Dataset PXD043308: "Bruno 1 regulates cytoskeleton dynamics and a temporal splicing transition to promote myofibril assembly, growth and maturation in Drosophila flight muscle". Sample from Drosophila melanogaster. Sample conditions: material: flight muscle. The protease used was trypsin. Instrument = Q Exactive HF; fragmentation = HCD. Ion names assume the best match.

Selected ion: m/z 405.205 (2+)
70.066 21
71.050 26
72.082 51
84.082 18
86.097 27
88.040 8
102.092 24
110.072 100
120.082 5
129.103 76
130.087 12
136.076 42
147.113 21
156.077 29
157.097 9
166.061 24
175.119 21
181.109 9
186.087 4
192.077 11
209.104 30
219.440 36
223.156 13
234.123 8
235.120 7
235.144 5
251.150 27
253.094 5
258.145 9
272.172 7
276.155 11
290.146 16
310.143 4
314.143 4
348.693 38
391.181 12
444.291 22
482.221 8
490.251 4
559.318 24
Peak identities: 147.11 -> y1; 276.16 -> y2; 391.18 -> y3; 490.25 -> y4; 157.10 -> b2; 130.09 -> y1-17; 258.15 -> y2-18; 129.10 -> a2; 72.08 -> V immonium; 84.08 -> K-17 immonium; 88.04 -> D immonium; 136.08 -> Y immonium
Proposed peptides:
#1 GVYVDEK - 99%
Modified residues: none | Elemental formula: C36H56N8O13 | Calculated monoisotopic mass: 808.3967 Da | Intensity explained: 33% | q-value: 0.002 | Protein match: Probable cytochrome P450 6d5 (Cyp6d5, Q9VFP1) | Residues: 101-107 | Measured neutral mass: 808.395 Da | Residues whose order the peaks leave open: G1-V2